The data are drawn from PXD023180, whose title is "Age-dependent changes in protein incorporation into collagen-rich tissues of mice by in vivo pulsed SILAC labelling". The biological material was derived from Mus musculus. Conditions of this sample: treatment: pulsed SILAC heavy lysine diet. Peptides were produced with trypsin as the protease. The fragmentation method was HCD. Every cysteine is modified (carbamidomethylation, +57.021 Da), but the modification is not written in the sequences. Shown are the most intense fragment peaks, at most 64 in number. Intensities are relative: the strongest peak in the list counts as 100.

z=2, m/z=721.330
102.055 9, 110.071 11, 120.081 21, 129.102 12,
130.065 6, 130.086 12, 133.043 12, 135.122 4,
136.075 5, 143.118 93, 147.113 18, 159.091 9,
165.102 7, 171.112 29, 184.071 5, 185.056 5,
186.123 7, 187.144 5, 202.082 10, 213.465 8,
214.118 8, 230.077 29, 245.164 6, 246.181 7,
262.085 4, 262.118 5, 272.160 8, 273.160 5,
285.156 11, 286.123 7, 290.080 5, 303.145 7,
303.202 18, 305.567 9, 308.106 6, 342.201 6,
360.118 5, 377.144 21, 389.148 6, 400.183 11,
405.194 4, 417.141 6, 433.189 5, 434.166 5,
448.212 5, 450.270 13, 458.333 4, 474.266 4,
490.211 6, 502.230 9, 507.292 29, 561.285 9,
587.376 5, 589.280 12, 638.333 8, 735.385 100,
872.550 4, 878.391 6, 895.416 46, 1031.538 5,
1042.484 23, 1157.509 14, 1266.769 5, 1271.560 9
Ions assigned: {"147.113": "y1", "246.181": "y2", "303.202": "y3", "450.270": "y4", "507.292": "y5", "638.333": "y6", "735.385": "y7", "895.416": "y8", "448.212": "y8 2+", "1042.484": "y9", "1157.509": "y10", "1271.560": "y11", "171.112": "b2", "285.156": "b3", "400.183": "b4", "129.102": "y1-H2O", "130.086": "y1-NH3", "878.391": "y8-NH3", "143.118": "a2", "202.082": "ND-CO internal", "230.077": "ND internal", "262.118": "GFG internal", "286.123": "PMG internal", "308.106": "FC internal", "377.144": "NDF internal", "433.189": "PMGF internal", "490.211": "PMGFG internal", "589.280": "PMGFGV internal", "120.081": "Imm-F", "133.043": "Imm-C(cam)"}
Leading candidate: GINDFCPMGFGVK, probability 0.90
Molecular formula: C64H96N16O18S2 | Protein: Biglycan (Bgn, P28653) | Position in protein: 317-329 | Observed mass: 1440.645 Da | Residues the ladder does not order: G1-I2